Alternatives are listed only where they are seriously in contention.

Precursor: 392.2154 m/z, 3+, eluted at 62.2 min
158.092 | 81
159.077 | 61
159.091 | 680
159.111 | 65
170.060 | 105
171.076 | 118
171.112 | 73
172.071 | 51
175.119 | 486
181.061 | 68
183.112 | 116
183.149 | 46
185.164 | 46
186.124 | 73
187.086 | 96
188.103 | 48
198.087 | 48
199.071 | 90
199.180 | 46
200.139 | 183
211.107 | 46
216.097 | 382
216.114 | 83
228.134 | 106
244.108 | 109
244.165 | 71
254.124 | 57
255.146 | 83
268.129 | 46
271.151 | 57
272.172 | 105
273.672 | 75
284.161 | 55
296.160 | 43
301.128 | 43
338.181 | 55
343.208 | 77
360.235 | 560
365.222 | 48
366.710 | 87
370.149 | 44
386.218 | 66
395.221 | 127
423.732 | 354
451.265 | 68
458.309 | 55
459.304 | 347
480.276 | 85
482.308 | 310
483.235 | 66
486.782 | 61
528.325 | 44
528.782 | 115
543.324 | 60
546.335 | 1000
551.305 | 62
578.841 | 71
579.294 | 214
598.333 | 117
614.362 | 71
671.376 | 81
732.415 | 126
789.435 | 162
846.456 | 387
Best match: TNLGGWSVGKR [very strong]
Modifications: none
Chemical formula: C51H83N17O15
Share of listed intensity explained: 68%
Bond coverage: 8 of 10
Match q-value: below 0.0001
Protein: Riboflavin synthase (ribE, Q5LSK8)
Location: 69-79
Species: Ruegeria pomeroyi
Precursor neutral mass: 1173.624 Da
Peaks accounted for: {"175.119": "y1 +R", "360.235": "y3 +GK", "459.304": "y4 +V", "546.335": "y5 +S", "273.672": "y5^2+", "732.415": "y6 +W", "366.710": "y6^2+", "789.435": "y7 +G", "395.221": "y7^2+", "846.456": "y8 +G", "423.732": "y8^2+", "480.276": "y9^2+ +L", "216.097": "b2 +TN", "158.092": "y1-NH3", "343.208": "y3-NH3", "528.325": "y5-H2O", "528.782": "y10-NH3^2+", "198.087": "b2-H2O", "199.071": "b2-NH3", "188.103": "a2", "171.112": "internal LG", "186.124": "internal GK", "200.139": "internal NL-CO", "216.114": "internal GW-CO", "228.134": "internal NL", "244.108": "internal GW", "301.128": "internal GGW", "159.091": "W immonium"}

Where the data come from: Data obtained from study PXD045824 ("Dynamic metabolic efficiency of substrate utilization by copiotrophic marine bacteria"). The study's record names Alteromonas macleodii and Ruegeria pomeroyi DSS-3. Recorded for this sample: strain: DSS-3; material: cells; medium: acetate. Cleaved with trypsin. Data acquired on Orbitrap Fusion.